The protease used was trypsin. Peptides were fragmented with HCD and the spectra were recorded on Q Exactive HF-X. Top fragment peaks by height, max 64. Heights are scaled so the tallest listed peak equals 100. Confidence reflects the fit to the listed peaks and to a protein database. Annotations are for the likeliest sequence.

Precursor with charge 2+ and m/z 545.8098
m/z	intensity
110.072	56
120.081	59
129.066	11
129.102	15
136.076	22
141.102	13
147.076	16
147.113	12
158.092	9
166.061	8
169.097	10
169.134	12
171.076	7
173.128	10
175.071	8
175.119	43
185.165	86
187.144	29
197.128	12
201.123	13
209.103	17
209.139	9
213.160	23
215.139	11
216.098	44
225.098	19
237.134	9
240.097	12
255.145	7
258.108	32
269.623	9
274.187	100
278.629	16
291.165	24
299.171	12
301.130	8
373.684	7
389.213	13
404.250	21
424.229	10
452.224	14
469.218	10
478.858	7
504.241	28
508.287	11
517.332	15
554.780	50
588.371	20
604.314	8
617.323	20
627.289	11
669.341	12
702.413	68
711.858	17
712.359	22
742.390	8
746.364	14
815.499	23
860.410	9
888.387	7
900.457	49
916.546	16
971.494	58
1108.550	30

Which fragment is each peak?
ion	m/z
y7	702.41
b3-H2O	258.11
y3	291.17
y8	815.50
y4	404.25
y6	588.37
a2	147.08
y9	916.55
y1-H2O	129.10
y5	517.33
y1	147.11
b2	175.07

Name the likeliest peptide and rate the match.
SSTINALLGSK (secure, 99%)
Probable second peptide in the scan: VLSQVHAGTSFGYIR, 3+, precursor 545.63. Ions: y1 175.12, b2 213.16, y4 508.29, y6 742.39, y8 900.46, y9 971.49, y10 1108.55